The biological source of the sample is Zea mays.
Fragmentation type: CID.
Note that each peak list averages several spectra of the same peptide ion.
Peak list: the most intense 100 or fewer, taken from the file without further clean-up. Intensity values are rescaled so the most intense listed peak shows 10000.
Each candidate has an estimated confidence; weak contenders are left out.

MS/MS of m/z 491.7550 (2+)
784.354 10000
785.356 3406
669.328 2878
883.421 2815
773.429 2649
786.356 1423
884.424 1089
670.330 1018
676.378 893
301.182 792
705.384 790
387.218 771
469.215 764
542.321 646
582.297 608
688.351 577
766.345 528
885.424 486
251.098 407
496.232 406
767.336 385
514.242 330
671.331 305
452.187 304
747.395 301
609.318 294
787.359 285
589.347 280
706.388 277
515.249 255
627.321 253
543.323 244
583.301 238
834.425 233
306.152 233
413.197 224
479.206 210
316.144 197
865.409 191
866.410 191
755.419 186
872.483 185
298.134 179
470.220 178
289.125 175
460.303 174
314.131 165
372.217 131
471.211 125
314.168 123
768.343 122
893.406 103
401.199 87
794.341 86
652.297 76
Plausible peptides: {"VVDSLYMR": 0.99}
Modified residues: none
Formula: C43H71N11O13S
Share of listed intensity explained: 71%
Peak identities:
- 306.152: y2
- 469.215: y3
- 582.297: y4
- 669.328: y5
- 784.354: y6
- 883.421: y7
- 314.168: b3
- 401.199: b4
- 289.125: y2-NH3
- 452.187: y3-NH3
- 652.297: y5-NH3
- 766.345: y6-H2O
- 865.409: y7-H2O
- 298.134: internal-DSL-H2O
- 316.144: internal-DSL
- 479.206: internal-DSLY
- 470.220: y3 iso1
- 583.301: y4 iso1
- 670.330: y5 iso1
- 671.331: y5 iso2
- 767.336: y6-H2O iso1
- 768.343: y6-H2O iso2
- 785.356: y6 iso1
- 786.356: y6 iso2
- 787.359: y6 iso3
- 866.410: y7-H2O iso1
- 884.424: y7 iso1
- 885.424: y7 iso2